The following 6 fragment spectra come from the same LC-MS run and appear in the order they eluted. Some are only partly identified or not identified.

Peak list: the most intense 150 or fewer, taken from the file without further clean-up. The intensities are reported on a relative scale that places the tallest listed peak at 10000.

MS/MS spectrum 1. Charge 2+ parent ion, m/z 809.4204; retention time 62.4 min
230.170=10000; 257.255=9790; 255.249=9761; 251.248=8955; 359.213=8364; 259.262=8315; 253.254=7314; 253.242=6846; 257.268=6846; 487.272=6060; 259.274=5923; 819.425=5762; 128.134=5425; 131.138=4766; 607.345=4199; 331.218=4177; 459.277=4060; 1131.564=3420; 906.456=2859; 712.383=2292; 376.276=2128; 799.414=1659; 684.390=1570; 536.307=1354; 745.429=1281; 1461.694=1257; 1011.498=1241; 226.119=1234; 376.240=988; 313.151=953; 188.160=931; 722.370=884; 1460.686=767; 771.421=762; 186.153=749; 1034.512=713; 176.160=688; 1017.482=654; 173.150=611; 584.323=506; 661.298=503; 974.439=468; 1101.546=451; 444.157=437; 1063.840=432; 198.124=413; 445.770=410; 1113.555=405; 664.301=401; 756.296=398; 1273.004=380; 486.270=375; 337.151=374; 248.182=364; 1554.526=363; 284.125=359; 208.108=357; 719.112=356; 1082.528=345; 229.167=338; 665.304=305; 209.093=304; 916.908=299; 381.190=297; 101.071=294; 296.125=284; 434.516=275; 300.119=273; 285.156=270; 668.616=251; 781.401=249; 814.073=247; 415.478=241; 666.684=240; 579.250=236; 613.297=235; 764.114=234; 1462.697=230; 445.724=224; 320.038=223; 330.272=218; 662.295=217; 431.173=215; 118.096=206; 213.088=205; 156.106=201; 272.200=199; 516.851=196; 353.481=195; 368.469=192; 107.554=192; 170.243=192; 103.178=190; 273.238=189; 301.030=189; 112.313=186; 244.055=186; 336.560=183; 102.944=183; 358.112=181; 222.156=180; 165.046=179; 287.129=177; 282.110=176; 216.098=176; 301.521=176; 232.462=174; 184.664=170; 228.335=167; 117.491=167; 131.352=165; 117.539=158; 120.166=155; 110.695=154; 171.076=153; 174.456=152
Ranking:
- [+229.1629]-EQPQSPDAC[+57.0215]K[+229.1629] [secure]
Modified residues: a TMT 6/10/11-plex tag on the N-terminus, carbamidomethylation on C9 and a TMT 6/10/11-plex tag on K10; Calculated monoisotopic mass: 1616.8234 Da; Precursor mass error: +1.8 ppm; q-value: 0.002; Protein match: Vitellogenin (MGAL_10B083961, A0A8B6F3S5); Residues whose order the peaks leave open: none
Peaks accounted for:
230.17 cleaved tag
359.21 b1+
487.27 b2+
819.43 y5+
128.13 tag reporter
131.14 tag reporter
607.35 y3+
331.22 a1+
459.28 a2+
1131.56 y8+
906.46 y6+
712.38 b4+
376.28 y1+
799.41 b5+
684.39 a4+
536.31 y2+
1011.50 b7+
313.15 internal PQS
722.37 y4+
771.42 a5+
1034.51 y7+
1017.48 y7-NH3+
584.32 b3+
444.16 internal PDAC[+57.0215]
1113.56 y8-H2O+
284.13 internal PDA
1082.53 b8+
101.07 imm. Q
300.12 internal SPD
781.40 b5-H2O+
282.11 internal SPD-H2O

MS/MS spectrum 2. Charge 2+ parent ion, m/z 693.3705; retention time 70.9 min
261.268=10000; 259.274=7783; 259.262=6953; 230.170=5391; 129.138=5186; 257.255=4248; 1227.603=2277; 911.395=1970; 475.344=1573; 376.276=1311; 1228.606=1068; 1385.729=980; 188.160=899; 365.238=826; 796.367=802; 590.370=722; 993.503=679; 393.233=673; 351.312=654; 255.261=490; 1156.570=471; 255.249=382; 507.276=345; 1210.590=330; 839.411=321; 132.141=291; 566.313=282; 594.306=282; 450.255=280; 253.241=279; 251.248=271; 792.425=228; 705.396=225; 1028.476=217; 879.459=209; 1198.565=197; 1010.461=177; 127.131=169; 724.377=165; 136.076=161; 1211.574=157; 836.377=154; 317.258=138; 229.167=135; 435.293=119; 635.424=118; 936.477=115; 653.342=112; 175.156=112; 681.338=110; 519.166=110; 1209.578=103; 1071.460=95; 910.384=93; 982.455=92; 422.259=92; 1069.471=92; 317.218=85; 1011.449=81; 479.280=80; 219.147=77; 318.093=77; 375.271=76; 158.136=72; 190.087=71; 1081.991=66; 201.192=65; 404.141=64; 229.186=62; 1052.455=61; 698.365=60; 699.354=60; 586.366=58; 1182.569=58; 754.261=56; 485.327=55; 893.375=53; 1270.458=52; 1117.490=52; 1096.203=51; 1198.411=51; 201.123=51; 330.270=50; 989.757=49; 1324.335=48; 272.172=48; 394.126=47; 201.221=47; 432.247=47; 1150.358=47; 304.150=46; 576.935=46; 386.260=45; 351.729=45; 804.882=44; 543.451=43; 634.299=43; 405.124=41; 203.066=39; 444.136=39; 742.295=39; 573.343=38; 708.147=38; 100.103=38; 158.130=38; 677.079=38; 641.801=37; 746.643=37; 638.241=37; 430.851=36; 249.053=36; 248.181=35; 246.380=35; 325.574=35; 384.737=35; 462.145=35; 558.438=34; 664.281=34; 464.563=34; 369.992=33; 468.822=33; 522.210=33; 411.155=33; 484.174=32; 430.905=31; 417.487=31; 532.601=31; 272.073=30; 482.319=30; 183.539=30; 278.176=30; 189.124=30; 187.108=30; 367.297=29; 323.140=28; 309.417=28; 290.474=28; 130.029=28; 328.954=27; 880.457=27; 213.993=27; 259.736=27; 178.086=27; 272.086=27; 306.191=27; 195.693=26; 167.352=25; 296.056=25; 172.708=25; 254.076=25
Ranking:
- [+229.1629]-YGGSSN[+0.9840]DVK[+229.1629] [favoured]
- [+229.1629]-YGGSSN[+0.9840]VDK[+229.1629] [outside chance]
Peaks accounted for (first sequence):
230.17 cleaved tag
129.14 tag reporter
911.40 b7+
475.34 y2+
376.28 y1+
1385.73 prec+
365.24 a1+
796.37 b6+
590.37 y3+
993.50 y8+
393.23 b1+
507.28 b3+
566.31 a4+
594.31 b4+
450.26 b2+
792.43 y5+
705.40 y4+
879.46 y6+
1010.46 b8+
127.13 tag reporter
136.08 imm. Y
936.48 y7+
653.34 a5+
681.34 b5+
422.26 a2+
479.28 a3+
893.38 b7-H2O+
432.25 b2-H2O+
573.34 y3-NH3+
880.46 y6+ M+1

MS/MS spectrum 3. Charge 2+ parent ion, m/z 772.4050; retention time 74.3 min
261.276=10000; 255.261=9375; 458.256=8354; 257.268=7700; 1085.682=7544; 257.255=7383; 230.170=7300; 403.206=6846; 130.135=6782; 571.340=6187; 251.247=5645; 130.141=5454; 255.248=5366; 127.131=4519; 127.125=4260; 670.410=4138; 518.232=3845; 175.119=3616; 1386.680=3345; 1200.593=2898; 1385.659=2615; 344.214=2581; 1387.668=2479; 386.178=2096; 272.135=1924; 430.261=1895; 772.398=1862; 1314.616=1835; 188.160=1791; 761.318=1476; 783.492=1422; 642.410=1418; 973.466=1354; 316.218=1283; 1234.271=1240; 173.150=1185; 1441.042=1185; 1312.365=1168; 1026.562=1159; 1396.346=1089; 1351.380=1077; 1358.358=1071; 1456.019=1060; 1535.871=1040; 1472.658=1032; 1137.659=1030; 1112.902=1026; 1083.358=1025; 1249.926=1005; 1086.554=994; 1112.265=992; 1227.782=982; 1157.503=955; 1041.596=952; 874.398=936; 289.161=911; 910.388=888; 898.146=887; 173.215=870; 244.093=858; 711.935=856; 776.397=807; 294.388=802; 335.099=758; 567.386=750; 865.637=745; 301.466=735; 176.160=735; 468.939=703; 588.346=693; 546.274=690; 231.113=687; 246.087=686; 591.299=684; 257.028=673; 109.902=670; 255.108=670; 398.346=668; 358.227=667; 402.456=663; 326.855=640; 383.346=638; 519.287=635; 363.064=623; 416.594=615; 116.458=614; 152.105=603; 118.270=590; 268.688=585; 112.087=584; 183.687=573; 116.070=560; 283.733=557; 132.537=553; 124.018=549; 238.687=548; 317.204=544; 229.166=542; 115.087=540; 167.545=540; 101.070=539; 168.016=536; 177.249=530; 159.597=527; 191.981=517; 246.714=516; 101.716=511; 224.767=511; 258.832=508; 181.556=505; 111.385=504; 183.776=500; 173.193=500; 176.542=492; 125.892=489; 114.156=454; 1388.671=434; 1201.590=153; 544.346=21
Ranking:
- [+229.1629]-NNIVIQN[+0.9840]DNNR [secure]
Modified residues: a TMT 6/10/11-plex tag on the N-terminus and deamidation on N7; Calculated monoisotopic mass: 1542.7953 Da; Precursor mass error: +0.1 ppm; Residues whose order the peaks leave open: Q6-N7
Peaks accounted for:
458.26 b2+
230.17 cleaved tag
403.21 y3+
130.14 tag reporter
571.34 b3+
130.14 tag reporter
127.13 tag reporter
127.13 tag reporter
670.41 b4+
518.23 y4+
175.12 y1+
1200.59 y10+
344.21 b1+
386.18 y3-NH3+
272.14 y2-NH3+
430.26 a2+
761.32 y6+
783.49 b5+
642.41 a4+
973.47 y8+
316.22 a1+
1086.55 y9+
874.40 y7+
289.16 y2+
112.09 imm. R-NH3
101.07 imm. Q
1201.59 y10+ M+1

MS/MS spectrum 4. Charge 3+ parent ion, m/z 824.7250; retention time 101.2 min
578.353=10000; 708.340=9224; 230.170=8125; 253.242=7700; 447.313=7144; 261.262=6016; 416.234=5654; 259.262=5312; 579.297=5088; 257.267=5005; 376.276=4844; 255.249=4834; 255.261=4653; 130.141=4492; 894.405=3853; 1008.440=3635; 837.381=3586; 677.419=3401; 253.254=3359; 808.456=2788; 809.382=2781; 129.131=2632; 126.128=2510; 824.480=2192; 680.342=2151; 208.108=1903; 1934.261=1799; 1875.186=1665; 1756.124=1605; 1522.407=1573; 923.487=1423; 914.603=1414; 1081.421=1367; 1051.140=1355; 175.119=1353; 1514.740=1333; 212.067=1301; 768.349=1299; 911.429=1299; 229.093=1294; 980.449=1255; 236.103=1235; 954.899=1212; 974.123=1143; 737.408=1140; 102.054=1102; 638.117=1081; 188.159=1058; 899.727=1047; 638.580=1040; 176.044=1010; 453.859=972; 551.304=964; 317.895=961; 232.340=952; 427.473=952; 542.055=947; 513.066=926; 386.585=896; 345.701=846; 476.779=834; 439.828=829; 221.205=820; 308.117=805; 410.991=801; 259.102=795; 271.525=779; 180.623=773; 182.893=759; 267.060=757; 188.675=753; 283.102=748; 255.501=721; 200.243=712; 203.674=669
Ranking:
- [+229.1629]-GEYEEGNQNNNADMVMAK[+229.1629] [secure]
Modified residues: a TMT 6/10/11-plex tag on the N-terminus and a TMT 6/10/11-plex tag on K18; Calculated monoisotopic mass: 2471.1463 Da; Precursor mass error: +2.8 ppm; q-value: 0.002; Protein match: Reverse transcriptase domain-containing protein (MGAL_10B089913, A0A8B6BZ12); Residues whose order the peaks leave open: G1-E2, Q8-A12
Peaks accounted for:
578.35 y3+
708.34 b4+
230.17 cleaved tag
447.31 y2+
416.23 b2+
579.30 b3+
376.28 y1+
130.14 tag reporter
894.41 b6+
1008.44 b7+
837.38 b5+
677.42 y4+
808.46 y5+
809.38 y13-H2O++
129.13 tag reporter
126.13 tag reporter
680.34 a4+
923.49 y6+
980.45 a7+
102.05 imm. E
551.30 a3+

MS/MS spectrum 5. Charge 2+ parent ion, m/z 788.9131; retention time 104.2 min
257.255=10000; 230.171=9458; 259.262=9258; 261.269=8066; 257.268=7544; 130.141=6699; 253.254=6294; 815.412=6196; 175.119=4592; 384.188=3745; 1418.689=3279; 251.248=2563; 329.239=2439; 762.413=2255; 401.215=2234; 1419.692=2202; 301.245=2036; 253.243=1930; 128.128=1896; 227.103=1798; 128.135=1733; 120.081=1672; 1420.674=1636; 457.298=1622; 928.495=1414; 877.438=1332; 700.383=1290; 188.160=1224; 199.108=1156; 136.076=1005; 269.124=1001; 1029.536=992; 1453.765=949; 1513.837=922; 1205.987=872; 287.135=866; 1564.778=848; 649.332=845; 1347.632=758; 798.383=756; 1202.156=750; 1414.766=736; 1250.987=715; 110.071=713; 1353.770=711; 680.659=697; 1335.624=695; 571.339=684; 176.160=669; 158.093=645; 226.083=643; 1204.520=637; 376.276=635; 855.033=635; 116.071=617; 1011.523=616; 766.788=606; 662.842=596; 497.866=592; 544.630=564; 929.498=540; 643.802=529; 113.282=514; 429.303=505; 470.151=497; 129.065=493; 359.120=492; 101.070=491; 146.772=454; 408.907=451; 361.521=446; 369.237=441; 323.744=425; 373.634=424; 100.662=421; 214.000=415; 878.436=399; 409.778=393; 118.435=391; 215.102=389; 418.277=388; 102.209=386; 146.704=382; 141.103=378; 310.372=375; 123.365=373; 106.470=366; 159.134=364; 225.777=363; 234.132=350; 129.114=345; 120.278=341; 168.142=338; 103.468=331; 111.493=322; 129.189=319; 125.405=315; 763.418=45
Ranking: no confident match

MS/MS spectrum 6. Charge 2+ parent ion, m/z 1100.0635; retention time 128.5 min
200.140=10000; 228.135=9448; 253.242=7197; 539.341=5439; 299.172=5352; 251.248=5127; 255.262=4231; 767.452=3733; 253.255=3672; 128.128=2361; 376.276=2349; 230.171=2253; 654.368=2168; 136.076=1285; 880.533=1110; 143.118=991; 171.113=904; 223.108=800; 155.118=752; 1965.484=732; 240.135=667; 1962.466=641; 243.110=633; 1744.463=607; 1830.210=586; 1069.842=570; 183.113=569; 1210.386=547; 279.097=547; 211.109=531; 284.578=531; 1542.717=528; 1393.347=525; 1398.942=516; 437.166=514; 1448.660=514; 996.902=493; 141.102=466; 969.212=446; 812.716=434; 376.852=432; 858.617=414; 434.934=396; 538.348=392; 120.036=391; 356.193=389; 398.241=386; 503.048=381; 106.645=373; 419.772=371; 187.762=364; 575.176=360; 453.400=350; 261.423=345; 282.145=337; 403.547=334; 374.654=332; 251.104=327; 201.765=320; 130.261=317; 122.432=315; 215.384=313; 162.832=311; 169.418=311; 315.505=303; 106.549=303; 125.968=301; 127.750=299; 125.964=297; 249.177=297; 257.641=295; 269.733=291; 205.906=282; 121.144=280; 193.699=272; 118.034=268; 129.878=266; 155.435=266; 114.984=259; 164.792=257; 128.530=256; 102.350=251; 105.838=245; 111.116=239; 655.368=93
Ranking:
- NIAVASYDENNQILDYK[+229.1629] [secure]
Modified residues: a TMT 6/10/11-plex tag on K17; Calculated monoisotopic mass: 2198.1058 Da; Precursor mass error: +3.0 ppm; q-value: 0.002; Protein match: Hemicentin (MGAL_10B080493, A0A8B6D6P0); Residues whose order the peaks leave open: N1-I2, A5-Q12
Peaks accounted for:
200.14 a2+
228.14 b2+
539.34 y2+
299.17 b3+
767.45 y4+
128.13 tag reporter
376.28 y1+
230.17 cleaved tag
654.37 y3+
136.08 imm. Y
880.53 y5+
143.12 internal AV-CO
171.11 internal AV
223.11 internal SY-CO
243.11 internal NQ
279.10 internal YD
211.11 b2-NH3+
437.17 internal ASYD
356.19 internal NQI
398.24 b4+
282.15 b3-NH3+
251.10 internal SY
655.37 y3+ M+1

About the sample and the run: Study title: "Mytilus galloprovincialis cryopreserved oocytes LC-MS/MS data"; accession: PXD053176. The sample was prepared from Mytilus galloprovincialis. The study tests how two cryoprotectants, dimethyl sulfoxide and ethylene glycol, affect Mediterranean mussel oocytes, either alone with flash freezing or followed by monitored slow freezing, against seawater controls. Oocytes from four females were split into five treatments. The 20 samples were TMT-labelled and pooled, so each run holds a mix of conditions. Protein extraction, acetone precipitation, TCEP reduction, iodoacetamide alkylation, trypsin digestion, TMT10plex labelling, multiplexing and pre-fractionation into 8 fractions; LC-ESI-MS/MS on an LTQ Orbitrap Elite. Sample details: material: oocytes; multiplexed conditions: seawater control, DMSO 1.5 M, ethylene glycol 1.5 M, each cryoprotectant with flash freezing or monitored slow freezing; fraction: 2. Proteins were proteolysed with trypsin. Tandem mass spectra were obtained on LTQ Orbitrap Elite.